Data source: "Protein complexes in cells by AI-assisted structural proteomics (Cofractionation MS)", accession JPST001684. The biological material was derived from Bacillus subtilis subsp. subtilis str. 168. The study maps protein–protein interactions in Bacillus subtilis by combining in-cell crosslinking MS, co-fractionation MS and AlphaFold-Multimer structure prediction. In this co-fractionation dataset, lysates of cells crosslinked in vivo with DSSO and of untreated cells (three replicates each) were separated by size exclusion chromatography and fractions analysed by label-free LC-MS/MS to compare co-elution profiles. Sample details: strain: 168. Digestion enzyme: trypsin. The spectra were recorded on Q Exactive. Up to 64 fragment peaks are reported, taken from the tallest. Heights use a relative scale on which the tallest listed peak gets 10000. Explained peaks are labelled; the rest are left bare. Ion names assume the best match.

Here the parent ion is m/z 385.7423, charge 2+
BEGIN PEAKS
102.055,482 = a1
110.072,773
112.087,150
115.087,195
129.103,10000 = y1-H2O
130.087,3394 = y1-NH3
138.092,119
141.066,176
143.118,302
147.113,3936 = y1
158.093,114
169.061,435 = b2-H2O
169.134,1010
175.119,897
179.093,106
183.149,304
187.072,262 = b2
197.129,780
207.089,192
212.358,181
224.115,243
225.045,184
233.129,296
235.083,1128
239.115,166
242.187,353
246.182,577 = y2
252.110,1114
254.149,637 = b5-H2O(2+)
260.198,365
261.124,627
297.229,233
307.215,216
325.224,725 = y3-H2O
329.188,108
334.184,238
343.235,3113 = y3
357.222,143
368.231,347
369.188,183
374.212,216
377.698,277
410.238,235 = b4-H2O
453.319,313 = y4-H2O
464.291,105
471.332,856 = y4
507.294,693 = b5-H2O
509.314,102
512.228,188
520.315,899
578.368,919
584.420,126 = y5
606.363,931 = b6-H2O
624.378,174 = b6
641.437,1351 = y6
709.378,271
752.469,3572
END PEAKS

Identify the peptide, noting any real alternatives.
EGIKPVK
Reliability: very strong, 99%
Competing matches: none found

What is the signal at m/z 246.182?
The m/z 246.182 peak is y2, meaning the last 2 residues (VK), charge 1+.

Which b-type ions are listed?
b2 and b6.